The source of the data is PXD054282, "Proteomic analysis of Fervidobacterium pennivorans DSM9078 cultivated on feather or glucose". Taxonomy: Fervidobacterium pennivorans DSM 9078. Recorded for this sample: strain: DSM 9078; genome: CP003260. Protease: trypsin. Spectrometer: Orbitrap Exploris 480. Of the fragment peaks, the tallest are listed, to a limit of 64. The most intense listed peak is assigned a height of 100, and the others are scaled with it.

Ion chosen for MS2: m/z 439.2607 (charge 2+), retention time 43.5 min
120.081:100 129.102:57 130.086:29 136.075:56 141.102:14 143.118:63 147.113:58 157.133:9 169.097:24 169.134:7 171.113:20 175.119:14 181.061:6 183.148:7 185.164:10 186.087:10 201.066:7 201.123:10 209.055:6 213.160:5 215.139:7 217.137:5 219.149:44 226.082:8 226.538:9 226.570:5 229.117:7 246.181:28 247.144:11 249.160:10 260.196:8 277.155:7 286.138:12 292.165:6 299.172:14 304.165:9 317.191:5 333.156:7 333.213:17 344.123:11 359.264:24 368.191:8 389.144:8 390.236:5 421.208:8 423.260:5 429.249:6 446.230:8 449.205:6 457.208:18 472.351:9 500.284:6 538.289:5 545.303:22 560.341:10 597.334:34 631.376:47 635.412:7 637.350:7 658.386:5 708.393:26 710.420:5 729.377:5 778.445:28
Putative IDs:
  VFANISVK | firm, 99%
PTMs: none; Theoretical neutral mass: 876.5069 Da; Precursor error: -0.1 ppm; Bond coverage: 6 of 7; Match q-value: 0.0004; From protein: Transcriptional regulator, contains C-terminal CBS domains (Ferpe_0932, H9UC00); Protein positions: 12-19; Taxon: Fervidobacterium pennivorans; Order taken from the database: N4-I5
Annotation:
120.081 100 F immonium
129.102 57 y1-H2O
130.086 29 y1-NH3
136.075 56 ?
141.102 14 ?
143.118 63 ?
147.113 58 y1
157.133 9 ?
169.097 24 ?
169.134 7 ?
171.113 20 ?
175.119 14 ?
181.061 6 ?
183.148 7 ?
185.164 10 ?
186.087 10 ?
201.066 7 ?
201.123 10 ?
209.055 6 ?
213.160 5 ?
215.139 7 y4-NH3++
217.137 5 ?
219.149 44 a2
226.082 8 ?
226.538 9 ?
226.570 5 ?
229.117 7 ?
246.181 28 y2
247.144 11 b2
249.160 10 ?
260.196 8 ?
277.155 7 ?
286.138 12 ?
292.165 6 ?
299.172 14 int(ANI)
304.165 9 ?
317.191 5 ?
333.156 7 int(FAN)
333.213 17 y3
344.123 11 ?
359.264 24 ?
368.191 8 ?
389.144 8 ?
390.236 5 ?
421.208 8 ?
423.260 5 ?
429.249 6 ?
446.230 8 ?
449.205 6 ?
457.208 18 ?
472.351 9 ?
500.284 6 ?
538.289 5 ?
545.303 22 b5
560.341 10 y5
597.334 34 ?
631.376 47 y6
635.412 7 ?
637.350 7 ?
658.386 5 ?
708.393 26 ?
710.420 5 ?
729.377 5 ?
778.445 28 y7